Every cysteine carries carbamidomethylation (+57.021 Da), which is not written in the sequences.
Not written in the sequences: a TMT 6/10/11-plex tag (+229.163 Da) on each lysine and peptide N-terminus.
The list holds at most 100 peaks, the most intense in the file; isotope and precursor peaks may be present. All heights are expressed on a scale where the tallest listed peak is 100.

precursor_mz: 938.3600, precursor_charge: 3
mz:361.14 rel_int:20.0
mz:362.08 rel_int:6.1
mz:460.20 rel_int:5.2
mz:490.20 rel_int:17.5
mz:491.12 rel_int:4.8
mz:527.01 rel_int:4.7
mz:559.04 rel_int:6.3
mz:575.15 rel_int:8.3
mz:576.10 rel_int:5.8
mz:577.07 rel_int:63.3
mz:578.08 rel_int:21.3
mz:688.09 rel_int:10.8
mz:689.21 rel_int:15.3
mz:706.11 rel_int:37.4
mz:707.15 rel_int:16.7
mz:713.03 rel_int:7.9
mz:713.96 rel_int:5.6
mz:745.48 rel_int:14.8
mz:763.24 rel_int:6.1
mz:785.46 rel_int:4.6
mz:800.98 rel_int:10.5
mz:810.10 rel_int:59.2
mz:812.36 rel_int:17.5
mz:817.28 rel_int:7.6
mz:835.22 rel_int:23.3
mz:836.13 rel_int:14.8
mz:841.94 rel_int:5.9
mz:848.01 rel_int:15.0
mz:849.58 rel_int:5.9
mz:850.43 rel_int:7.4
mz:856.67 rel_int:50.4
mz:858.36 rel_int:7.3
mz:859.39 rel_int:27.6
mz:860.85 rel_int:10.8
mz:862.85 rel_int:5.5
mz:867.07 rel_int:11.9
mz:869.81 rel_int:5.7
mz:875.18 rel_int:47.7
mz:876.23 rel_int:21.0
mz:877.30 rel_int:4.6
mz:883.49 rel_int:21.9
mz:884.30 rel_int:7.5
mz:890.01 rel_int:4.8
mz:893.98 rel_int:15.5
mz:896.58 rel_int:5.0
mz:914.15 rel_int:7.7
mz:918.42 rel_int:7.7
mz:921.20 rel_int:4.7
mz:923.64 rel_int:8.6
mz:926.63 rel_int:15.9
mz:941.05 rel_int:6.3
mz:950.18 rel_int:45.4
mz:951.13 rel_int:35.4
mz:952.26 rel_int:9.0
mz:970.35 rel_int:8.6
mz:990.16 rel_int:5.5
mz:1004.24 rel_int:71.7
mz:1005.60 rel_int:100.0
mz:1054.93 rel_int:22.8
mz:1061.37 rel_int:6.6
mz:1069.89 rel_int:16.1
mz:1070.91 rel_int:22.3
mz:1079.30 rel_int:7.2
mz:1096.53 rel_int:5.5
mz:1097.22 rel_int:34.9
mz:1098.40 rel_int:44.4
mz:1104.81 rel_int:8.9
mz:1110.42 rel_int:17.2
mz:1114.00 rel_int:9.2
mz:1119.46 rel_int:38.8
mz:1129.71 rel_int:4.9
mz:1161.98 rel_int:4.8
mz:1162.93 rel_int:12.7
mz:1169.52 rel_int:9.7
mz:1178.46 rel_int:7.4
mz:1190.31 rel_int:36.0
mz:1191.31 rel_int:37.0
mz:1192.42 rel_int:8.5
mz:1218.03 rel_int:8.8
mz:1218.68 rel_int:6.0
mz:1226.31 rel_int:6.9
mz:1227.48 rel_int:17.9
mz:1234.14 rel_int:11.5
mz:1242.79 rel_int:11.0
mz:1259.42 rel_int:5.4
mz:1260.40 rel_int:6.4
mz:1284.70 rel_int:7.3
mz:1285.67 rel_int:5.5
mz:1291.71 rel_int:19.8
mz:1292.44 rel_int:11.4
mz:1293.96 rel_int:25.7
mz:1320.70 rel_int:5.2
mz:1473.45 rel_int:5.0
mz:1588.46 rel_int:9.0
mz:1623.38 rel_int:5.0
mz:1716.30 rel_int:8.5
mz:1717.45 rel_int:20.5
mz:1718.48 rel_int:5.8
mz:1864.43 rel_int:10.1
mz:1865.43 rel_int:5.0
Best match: TEDGGWEWS(+79.97)DDEFDEESEEGR, probability 99%
Modified residues: phosphorylation on S9
Chemical formula: C112[13C]4H159N27[15N]O52P
Calculated monoisotopic mass: 2812.0500 Da
Mass error: +2.9 ppm
Bond coverage: 14 of 20
Precursor neutral mass: 2812.058 Da
Identified fragments: b_15-H3PO4²⁺ at 1005.60, b_7 at 1004.24, y_5 at 577.07, b_12-H3PO4²⁺ at 810.10, y_14-H3PO4²⁺ at 856.67, b_6 at 875.18, y_8 at 950.18, y_6 at 706.11, b_8 at 1190.31, y_9 at 1097.22, y_7 at 835.22, y_18-H3PO4²⁺ at 1070.91, b_13-H3PO4²⁺ at 883.49, y_5 iso1 at 578.08, b_6 iso1 at 876.23, y_3 at 361.14, b_19²⁺ at 1291.71, y_13²⁺ at 812.36, y_6 iso1 at 707.15, b_16-H3PO4²⁺ at 1069.89, b_5 at 689.21, y_7 iso1 at 836.13, b_11-H3PO4²⁺ at 745.48, b_19-H3PO4²⁺ at 1242.79, y_6-H2O or b_10-H3PO4²⁺ at 688.09, b_18-H2O²⁺ at 1218.03, b_13-H2O²⁺ or b_13-NH3²⁺ at 923.64, b_3 at 575.15, y_9-H2O at 1079.30, y_10 at 1226.31, y_5-H2O at 559.04, y_13-H3PO4²⁺ at 763.24, y_3 iso1 at 362.08, b_9-H3PO4 at 1259.42, b_2 at 460.20, y_13 at 1623.38, y_15-H3PO4²⁺ at 921.20

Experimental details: Sample source (organism): Mus musculus. The study asks which genetic factors drive protein phosphorylation across genetically diverse mice. Heart, kidney and liver from one male and one female mouse of each of 58 Collaborative Cross strains were profiled for proteins, phosphopeptides and transcripts. Phosphorylation QTL were mapped and mediation analysis identified kinases and other regulators. Each run is a TMT multiplex of many mice. Recorded for this sample: strain: Collaborative Cross strains (mixed in multiplex); material: liver; treatment: fasted 6 hours; extract: Fe-NTA phosphopeptide enrichment; multiplexed samples: male and female mice of 58 Collaborative Cross strains plus pooled reference. The digestion used trypsin. The technique used to fragment the peptides was CID. Low-resolution MS/MS; allow 0.5 m/z on fragment masses.